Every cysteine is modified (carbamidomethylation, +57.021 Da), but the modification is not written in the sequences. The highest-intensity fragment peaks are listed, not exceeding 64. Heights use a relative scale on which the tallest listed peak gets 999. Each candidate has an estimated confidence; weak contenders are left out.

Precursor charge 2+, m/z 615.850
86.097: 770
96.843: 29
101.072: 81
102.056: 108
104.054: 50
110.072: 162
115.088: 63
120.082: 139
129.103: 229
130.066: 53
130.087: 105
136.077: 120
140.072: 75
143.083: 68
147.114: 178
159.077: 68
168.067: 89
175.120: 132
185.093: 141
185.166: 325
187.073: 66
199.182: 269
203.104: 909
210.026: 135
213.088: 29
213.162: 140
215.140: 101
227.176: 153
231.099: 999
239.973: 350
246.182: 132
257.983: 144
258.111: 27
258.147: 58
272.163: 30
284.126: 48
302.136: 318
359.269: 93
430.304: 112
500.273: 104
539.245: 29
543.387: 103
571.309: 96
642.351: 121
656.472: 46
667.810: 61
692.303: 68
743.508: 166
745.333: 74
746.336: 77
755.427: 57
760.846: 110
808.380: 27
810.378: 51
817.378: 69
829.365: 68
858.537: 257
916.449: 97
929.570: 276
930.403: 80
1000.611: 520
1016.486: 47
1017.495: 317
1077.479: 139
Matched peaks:
y1 +K: 147.114
y2 +V: 246.182
y3 +I: 359.269
y4 +A: 430.304
y5 +L: 543.387
y6 +L: 656.472
y7 +S: 743.508
y8 +D: 858.537
y9 +A: 929.570
y10 +A: 1000.611
b2 +TE: 231.099
b3 +A: 302.136
y1-H2O: 129.103
y1-NH3: 130.087
b2-H2O: 213.088
b3-H2O: 284.126
a2: 203.104
internal-AA-CO: 115.088
internal-AA: 143.083
internal-AD-CO: 159.077
internal-IV-CO: 185.166
internal-AD: 187.073
internal-LL-CO: 199.182
internal-IV: 213.162
internal-LL: 227.176
internal-AAD: 258.111
imm L/I: 86.097
imm E: 102.056
Peptide call: TEAADSLLAIVK (0.99)
Mods: none
Monoisotopic mass: 1229.6867 Da
Matched intensity: 65%
Cleavages seen: 10 of 11
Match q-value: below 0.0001
Precursor neutral mass: 1229.685 Da
Order not shown by the fragments: T1-E2

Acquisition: Protease for the digest: trypsin. Run on Q Exactive.